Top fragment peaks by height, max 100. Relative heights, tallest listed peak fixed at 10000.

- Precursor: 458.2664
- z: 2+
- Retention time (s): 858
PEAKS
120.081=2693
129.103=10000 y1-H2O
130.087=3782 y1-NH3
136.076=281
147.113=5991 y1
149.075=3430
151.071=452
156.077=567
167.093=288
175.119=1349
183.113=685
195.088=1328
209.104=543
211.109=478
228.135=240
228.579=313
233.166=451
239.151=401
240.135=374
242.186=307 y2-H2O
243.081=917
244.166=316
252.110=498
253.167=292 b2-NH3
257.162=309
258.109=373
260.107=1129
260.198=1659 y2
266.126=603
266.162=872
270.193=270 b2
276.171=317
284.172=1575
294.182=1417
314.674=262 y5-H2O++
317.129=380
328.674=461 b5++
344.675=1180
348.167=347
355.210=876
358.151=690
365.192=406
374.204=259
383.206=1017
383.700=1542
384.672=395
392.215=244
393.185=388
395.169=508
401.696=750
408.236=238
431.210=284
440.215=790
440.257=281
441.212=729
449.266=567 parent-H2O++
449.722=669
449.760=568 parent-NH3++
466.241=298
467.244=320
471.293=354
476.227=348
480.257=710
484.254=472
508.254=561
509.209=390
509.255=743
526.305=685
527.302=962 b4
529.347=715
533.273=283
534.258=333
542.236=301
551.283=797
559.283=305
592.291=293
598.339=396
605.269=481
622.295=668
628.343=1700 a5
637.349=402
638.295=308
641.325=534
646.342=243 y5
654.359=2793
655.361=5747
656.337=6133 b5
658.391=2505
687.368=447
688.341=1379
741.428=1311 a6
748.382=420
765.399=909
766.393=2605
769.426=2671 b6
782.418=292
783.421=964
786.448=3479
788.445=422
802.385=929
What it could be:
#1 IREQELK	favoured
Precursor neutral mass: 914.518 Da

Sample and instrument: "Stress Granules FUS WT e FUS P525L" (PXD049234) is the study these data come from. The origin of the sample is Homo sapiens. The proteins had been digested by trypsin. Spectra from Orbitrap Exploris 480, fragmentation method HCD.